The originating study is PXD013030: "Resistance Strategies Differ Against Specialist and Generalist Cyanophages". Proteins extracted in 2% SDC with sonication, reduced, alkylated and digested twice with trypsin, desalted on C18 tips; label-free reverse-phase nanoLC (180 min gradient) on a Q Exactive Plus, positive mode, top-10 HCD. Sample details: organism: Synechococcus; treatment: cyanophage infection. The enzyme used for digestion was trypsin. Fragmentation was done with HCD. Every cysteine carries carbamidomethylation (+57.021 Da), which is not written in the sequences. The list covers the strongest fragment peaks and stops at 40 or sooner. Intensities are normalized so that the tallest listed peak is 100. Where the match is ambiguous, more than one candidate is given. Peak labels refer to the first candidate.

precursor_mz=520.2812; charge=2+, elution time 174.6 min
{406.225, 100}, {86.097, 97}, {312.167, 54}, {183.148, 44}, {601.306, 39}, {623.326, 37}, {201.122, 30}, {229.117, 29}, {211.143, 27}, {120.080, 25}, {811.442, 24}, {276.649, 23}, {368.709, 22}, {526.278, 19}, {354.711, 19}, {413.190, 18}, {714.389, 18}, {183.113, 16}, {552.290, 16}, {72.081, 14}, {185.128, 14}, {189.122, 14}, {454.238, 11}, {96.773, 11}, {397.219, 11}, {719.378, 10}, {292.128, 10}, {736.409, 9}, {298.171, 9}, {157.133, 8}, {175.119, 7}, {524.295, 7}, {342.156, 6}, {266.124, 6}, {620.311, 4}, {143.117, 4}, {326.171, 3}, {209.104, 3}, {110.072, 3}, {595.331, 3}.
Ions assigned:
189.122 y2
397.219 y4
454.238 y5
601.306 y6
714.389 y7
811.442 y8
406.225 y8²⁺
229.117 b2
326.171 b3
201.122 a2
298.171 a3
157.133 int(AL-CO)
183.148 int(PL-CO)
185.128 int(AL)
209.104 int(HA)
211.143 int(PL)
266.124 int(GHA)
342.156 int(FGH)
413.190 int(FGHA)
552.290 int(PLFGH)
623.326 int(PLFGHA)
86.097 immonium L/I
110.072 immonium H
120.080 immonium F
Peptide candidates:
#1 LDPLFGHALG | 99%
Modified residues: none
Calculated mass: 1038.5498 Da
Precursor error: -1.9 ppm
Share of listed intensity explained: 72%
Order not shown by the fragments: L1-D2, H7-A8, L9-G10